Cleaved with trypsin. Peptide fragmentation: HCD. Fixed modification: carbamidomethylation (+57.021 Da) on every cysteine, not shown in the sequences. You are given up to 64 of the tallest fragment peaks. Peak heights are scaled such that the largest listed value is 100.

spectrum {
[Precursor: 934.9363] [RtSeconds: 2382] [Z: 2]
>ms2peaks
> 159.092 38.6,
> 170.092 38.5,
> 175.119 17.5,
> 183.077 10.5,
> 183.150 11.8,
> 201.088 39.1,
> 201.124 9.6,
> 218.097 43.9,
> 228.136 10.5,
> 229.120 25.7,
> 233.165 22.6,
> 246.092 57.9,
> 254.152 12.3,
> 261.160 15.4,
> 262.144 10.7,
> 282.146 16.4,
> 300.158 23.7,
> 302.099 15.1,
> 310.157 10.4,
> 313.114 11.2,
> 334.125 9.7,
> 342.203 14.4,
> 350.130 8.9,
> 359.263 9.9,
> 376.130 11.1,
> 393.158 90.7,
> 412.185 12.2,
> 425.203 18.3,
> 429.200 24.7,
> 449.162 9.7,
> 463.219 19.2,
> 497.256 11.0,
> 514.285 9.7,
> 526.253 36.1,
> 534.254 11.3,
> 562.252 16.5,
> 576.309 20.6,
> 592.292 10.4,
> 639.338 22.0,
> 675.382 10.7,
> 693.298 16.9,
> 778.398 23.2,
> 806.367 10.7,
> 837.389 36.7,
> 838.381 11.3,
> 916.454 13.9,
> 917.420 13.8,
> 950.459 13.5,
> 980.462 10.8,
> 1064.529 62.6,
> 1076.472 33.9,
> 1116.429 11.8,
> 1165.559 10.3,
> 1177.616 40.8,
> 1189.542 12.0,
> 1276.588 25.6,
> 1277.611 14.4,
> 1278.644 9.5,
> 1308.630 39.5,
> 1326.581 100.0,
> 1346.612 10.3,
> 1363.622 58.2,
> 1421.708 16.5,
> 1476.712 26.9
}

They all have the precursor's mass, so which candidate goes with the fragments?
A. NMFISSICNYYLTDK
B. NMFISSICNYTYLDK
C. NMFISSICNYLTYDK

C

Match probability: 0.99
Interpreted peaks: 218.097 a2 | 246.092 b2 | 262.144 y2 | 376.130 b3-NH3 | 393.158 b3 | 425.203 y3 | 526.253 y4 | 639.338 y5 | 916.454 y7 | 1076.472 y8 | 1189.542 y9 | 1276.588 y10 | 1326.581 b11-NH3 | 1346.612 y11-NH3 | 1363.622 y11 | 1476.712 y12